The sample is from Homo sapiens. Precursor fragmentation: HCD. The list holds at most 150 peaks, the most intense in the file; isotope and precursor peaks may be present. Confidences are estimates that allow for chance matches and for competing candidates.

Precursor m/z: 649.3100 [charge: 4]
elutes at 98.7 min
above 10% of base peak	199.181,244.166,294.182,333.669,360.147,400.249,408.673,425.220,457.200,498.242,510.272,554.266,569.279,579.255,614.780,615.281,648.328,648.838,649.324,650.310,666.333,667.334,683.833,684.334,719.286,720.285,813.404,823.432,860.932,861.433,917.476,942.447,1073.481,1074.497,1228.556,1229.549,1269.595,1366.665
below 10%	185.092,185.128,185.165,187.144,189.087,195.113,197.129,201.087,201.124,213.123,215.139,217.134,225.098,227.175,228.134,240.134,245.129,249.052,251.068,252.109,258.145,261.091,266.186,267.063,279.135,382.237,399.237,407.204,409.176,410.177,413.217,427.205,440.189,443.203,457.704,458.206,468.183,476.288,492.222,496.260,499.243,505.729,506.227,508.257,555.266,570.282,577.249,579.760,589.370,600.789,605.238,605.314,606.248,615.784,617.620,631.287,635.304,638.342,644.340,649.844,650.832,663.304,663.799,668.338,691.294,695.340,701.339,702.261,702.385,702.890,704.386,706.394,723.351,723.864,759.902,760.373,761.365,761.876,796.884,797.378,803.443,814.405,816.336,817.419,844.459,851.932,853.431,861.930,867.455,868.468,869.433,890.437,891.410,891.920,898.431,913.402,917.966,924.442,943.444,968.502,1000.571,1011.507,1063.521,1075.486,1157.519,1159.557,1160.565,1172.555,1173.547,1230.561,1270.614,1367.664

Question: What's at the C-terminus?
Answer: Residue: arginine (R).

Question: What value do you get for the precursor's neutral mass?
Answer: Result 2593.211 Da; calc: (m/z − 1.00728) × 4.

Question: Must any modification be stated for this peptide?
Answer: No modification to report.

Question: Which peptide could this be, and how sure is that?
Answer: SENHHNPPPFAPPVMEFPAAHDR
Estimated confidence: near certain

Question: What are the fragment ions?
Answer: y6+ 666.333, b6+ 719.286, y12++ 683.833, b11++ 614.780, y6+ iso1 667.334, b7++ 408.673, b11+ 1228.556, y5+ 569.279, y6++ 333.669, b11++ iso1 615.281, y7+ 813.404, y12++ iso1 684.334, internal PPV 294.182, internal PPVME 554.266, y9+ 1073.481, y4+ 498.242, b8++ 457.200, y8+ 942.447, b6++ 360.147, b6+ iso1 720.285, y11+ 1269.595, b11+ iso1 1229.549, internal PPPFA 510.272, internal PPVM 425.220, b10++ 579.255, y12+ 1366.665, internal PF-CO 217.134, b7+ 816.336, internal PP 195.113, b8++ iso1 457.704, b12++ 663.304, b11++ iso2 615.784, b7++ iso1 409.176, internal ME 261.091, y8+ iso1 943.444, b14++ 761.365, internal PV 197.129, internal PPFA 413.217, b6-NH3+ 702.261, y11++ 635.304, y7+ iso1 814.405, b4+ 468.183, b5+ 605.238, internal PPVME iso1 555.266, b20+++ 723.351, y10+ 1172.555, b10+ 1157.519, internal PF 245.129, b9++ 505.729, b11+ iso2 1230.561, b10++ iso1 579.760, a6+ 691.294, y3+ 427.205, y7++ 407.204, internal PAAHD 492.222, a5+ 577.249, b8+ 913.402, b20-H2O++ 1075.486, internal PAA 240.134, a4+ 440.189, b8++ iso2 458.206, y5+ iso1 570.282, y4+ iso1 499.243, b9++ iso1 506.227, internal NH 252.109, y12+ iso1 1367.664, b16++ 891.410, y6+ iso2 668.338, a2+ 189.087, y8-H2O+ 924.442

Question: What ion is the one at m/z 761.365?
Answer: You are looking at b14++ at m/z 761.365, which corresponds to the first 14 residues (SENHHNPPPFAPPV), charge 2+.